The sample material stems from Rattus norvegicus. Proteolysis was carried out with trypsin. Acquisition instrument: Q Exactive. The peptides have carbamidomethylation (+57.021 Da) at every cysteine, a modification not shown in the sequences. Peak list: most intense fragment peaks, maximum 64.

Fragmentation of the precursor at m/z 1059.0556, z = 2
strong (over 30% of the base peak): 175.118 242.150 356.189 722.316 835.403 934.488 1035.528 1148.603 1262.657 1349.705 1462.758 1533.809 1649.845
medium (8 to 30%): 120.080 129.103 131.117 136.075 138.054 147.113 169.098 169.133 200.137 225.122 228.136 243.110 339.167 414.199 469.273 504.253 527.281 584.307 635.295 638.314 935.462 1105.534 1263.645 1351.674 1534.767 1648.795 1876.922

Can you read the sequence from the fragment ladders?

In neutral form, the 2+ precursor at m/z 1059.0556 has a mass of 2116.097 Da.

The y series is read from the C-terminus and starts from water plus a proton (19.018):
y1 175.118: +156.100 = R
y 504.253: +329.135 = a gap (residues unknown)
y 635.295: +131.042 = M
y 722.316: +87.021 = S
y 835.403: +113.087 = L/I
y 934.488: +99.085 = V
y 1035.528: +101.040 = T
y 1148.603: +113.075 = L/I
y 1262.657: +114.054 = N
y 1349.705: +87.048 = S
y 1533.809: +184.104 = maybe A + L/I, or P + S; order not shown
Final y -> MH+: 583.29 = a gap (residues unknown)

b ladder from the N-terminus, baseline proton = 1.007:
b2 242.150: +241.143 = maybe L/I + Q; order not shown
b3 356.189: +114.039 = N
b4 469.273: +113.084 = L/I
b5 584.307: +115.034 = D

The steps fix [241.143]NLD[184.104]SNLTVLSM[329.135]R, where a mass stands for residues that they leave open. L is written for L/I.

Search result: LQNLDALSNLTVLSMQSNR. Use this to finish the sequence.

241.143 Da is LQ, whose residues add up to 241.143.
184.104 Da is AL, whose residues add up to 184.121.
329.135 Da is QSN, whose residues add up to 329.134.
Whole peptide: calculated 2116.095 Da, measured 2116.097.

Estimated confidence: 0.99
Annotated peaks:
y12 1349.705
b2 242.150
y6 722.316
y9 1035.528
y7 835.403
b3 356.189
y13 1462.758
y11 1262.657
y1 175.118
y10 1148.603
y14 1533.809
y8 934.488
y4 504.253
int. NL 228.136
int. NLDA 414.199
b3-NH3 339.167
int. NL-CO 200.137
int. QN 243.110
y5 635.295
b6-NH3 638.314
b4 469.273
b5 584.307
b2-NH3 225.122